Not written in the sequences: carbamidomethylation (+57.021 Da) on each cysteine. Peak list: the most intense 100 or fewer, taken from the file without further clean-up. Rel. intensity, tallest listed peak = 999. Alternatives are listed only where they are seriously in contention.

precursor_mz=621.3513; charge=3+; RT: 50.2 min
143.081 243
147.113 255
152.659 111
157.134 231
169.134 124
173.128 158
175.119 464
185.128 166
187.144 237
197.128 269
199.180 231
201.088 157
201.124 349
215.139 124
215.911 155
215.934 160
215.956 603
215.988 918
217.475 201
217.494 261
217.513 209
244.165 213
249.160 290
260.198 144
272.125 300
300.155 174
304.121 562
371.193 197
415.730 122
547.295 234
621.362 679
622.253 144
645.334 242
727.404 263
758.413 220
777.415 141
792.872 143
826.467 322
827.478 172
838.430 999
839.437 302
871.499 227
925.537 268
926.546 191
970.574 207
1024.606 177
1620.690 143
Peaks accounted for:
| m/z | ion |
|---|---|
| 175.119 | y1 |
| 547.295 | y5 |
| 371.193 | y7++ |
| 838.430 | y8 |
| 727.404 | b7 |
| 826.467 | b8 |
| 925.537 | b9 |
| 1024.606 | b10 |
| 839.437 | y8 13C |
| 926.546 | b9 13C |
Peptide call: RILGTADVVVPGHGAPFR
Confidence: 0.90
Elemental formula: C84H136N26O22; Monoisotopic mass: 1861.0323 Da; Precursor mass error: -0.1 ppm; Explained intensity: 27%; Bonds covered: 7 of 17; Observed mass: 1861.032 Da

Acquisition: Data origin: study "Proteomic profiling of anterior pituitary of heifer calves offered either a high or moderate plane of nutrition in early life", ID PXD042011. The analysed material came from Bos taurus. The sample: material: anterior pituitary; time: 21 weeks of age. For digestion, trypsin was used. Mass spectrometer Q Exactive HF, fragmentation HCD.